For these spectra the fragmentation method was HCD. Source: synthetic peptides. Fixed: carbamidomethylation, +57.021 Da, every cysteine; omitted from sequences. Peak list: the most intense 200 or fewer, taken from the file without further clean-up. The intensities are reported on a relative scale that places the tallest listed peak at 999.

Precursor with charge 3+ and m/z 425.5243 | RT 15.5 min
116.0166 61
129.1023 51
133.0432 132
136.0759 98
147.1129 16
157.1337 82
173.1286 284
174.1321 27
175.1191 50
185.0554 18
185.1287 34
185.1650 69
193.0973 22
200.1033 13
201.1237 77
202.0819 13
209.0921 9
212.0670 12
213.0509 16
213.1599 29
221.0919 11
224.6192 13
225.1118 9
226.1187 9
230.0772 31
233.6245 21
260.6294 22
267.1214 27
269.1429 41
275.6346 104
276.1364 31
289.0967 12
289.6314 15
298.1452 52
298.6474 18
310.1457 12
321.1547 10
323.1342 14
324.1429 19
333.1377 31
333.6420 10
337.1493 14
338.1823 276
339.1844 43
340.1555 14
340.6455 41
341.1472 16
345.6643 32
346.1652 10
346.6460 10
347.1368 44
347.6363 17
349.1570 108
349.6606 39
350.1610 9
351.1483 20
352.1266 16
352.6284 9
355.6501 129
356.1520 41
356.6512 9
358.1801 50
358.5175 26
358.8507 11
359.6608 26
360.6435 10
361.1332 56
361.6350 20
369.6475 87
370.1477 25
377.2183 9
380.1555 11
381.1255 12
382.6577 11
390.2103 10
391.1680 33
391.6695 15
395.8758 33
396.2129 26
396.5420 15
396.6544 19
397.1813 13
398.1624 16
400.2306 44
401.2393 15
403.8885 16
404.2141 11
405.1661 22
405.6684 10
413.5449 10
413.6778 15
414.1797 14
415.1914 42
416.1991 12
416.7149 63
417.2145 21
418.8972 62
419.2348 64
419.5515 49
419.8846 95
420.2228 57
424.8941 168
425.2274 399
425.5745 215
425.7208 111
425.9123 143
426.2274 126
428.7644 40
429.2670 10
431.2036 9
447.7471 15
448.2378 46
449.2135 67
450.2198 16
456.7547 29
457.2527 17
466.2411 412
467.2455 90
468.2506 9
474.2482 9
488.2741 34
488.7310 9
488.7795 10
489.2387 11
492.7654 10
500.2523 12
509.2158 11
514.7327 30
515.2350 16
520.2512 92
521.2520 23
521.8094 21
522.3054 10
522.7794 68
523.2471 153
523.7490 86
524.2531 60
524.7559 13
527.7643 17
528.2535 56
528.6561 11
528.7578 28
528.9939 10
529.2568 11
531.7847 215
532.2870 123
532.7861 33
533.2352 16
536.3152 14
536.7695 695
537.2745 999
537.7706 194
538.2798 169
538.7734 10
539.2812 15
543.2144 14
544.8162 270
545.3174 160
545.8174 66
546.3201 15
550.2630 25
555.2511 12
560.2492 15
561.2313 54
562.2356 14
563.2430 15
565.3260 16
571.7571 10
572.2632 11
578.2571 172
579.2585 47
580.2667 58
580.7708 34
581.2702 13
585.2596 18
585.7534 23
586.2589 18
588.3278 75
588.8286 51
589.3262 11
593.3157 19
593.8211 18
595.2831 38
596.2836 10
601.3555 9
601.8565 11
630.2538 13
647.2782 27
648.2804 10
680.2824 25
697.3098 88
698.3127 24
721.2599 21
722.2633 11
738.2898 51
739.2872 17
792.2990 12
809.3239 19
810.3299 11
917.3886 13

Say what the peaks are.
175.1191 (y1), 338.1823 (y2), 466.2411 (y3), 233.6245 (y3++), 537.2745 (y4), 269.1429 (y4++), 697.3098 (y5), 349.1570 (y5++), 917.3886 (y7), 523.2471 (y8++), 580.2667 (y9++), 230.0772 (b2), 415.1914 (b4), 578.2571 (b5), 289.6314 (b5++), 738.2898 (b6), 369.6475 (b6++), 809.3239 (b7), 405.1661 (b7++), 321.1547 (y2-NH3), 449.2135 (y3-NH3), 225.1118 (y3-NH3++), 520.2512 (y4-NH3), 260.6294 (y4-NH3++), 680.2824 (y5-NH3), 340.6455 (y5-NH3++), 514.7327 (y8-NH3++), 571.7571 (y9-NH3++), 212.0670 (b2-H2O), 213.0509 (b2-NH3), 397.1813 (b4-H2O), 560.2492 (b5-H2O), 561.2313 (b5-NH3), 721.2599 (b6-NH3), 360.6435 (b6-H2O++), 361.1332 (b6-NH3++), 792.2990 (b7-NH3), 396.6544 (b7-NH3++), 202.0819 (a2), 550.2630 (a5), 193.0973 (internal-GY-CO), 200.1033 (internal-AQ), 221.0919 (internal-GY), 381.1255 (internal-GYC), 509.2158 (internal-KGYC), 133.0432 (C(cam) immonium), 136.0759 (Y immonium), 339.1844 (y2 M+1), 341.1472 (y5-NH3++ M+1), 349.6606 (y5++ M+1), 350.1610 (y5++ M+2), 361.6350 (b6-NH3++ M+1), 370.1477 (b6++ M+1), 405.6684 (b7++ M+1), 450.2198 (y3-NH3 M+1), 467.2455 (y3 M+1), 468.2506 (y3 M+2), 515.2350 (y8-NH3++ M+1), 521.2520 (y4-NH3 M+1), 523.7490 (y8++ M+1), 524.2531 (y8++ M+2), 524.7559 (y8++ M+3), 538.2798 (y4 M+1), 539.2812 (y4 M+2), 562.2356 (b5-NH3 M+1), 572.2632 (y9-NH3++ M+1), 579.2585 (b5 M+1), 580.7708 (y9++ M+1), 581.2702 (y9++ M+2), 698.3127 (y5 M+1), 722.2633 (b6-NH3 M+1), 739.2872 (b6 M+1), 810.3299 (b7 M+1)

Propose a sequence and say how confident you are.
DNKGYCAQYR
Est. probability: 99%

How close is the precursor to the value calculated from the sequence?
We calculate m/z 425.5243, so the error is +0.1 ppm.

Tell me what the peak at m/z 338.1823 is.
The ion observed at m/z 338.1823 is y2. It represents the last 2 residues (YR), charge 1+.

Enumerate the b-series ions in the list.
b2, b4, b5, b6 and b7.